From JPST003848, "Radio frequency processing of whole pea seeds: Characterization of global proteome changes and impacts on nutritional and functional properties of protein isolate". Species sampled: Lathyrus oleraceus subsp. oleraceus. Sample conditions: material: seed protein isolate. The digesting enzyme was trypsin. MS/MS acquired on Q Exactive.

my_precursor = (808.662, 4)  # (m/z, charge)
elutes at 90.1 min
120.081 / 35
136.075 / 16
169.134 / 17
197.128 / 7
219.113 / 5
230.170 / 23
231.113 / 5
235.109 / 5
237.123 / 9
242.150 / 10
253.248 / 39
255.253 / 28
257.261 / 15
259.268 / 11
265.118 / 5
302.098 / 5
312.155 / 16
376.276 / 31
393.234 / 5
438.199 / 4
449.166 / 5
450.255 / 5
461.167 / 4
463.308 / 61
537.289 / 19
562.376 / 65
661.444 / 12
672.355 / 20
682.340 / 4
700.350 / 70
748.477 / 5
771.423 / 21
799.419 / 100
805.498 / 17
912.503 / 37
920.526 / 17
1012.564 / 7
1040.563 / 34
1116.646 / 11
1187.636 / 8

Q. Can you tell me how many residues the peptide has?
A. 25 amino acid residues.

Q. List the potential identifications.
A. (+229.16)-YGSYVLQFADDFTYTDPVDGSVVSK(+229.16), 99%

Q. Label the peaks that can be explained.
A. 120.081: Imm-F | 136.075: Imm-Y | 169.134: int. PV-CO | 197.128: int. PV | 219.113: int. FA | 230.170: tag ion | 237.123: int. TY-CO | 242.150: int. LQ | 265.118: int. TY | 302.098: int. ADD | 312.155: int. DPV | 376.276: y(1) | 393.234: b(1) | 449.166: int. FADD | 450.255: b(2) | 463.308: y(2) | 537.289: b(3) | 562.376: y(3) | 661.444: y(4) | 672.355: a(4) | 682.340: b(4)-H2O | 700.350: b(4) | 748.477: y(5) | 771.423: a(5) | 799.419: b(5) | 805.498: y(6) | 912.503: b(6) | 920.526: y(7) | 1012.564: a(7) | 1040.563: b(7) | 1116.646: y(9) | 1187.636: b(8)

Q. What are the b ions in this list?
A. b1, b2, b3, b4, b5, b6, b7 and b8.

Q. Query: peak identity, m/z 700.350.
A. m/z 700.350: b(4), the first 4 residues (YGSY), charge 1+.

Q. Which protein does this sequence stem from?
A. Phosphoglucomutase, chloroplastic (PGMP, Q9SM59, Pisum sativum), residues 527 to 551.

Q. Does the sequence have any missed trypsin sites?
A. There are none.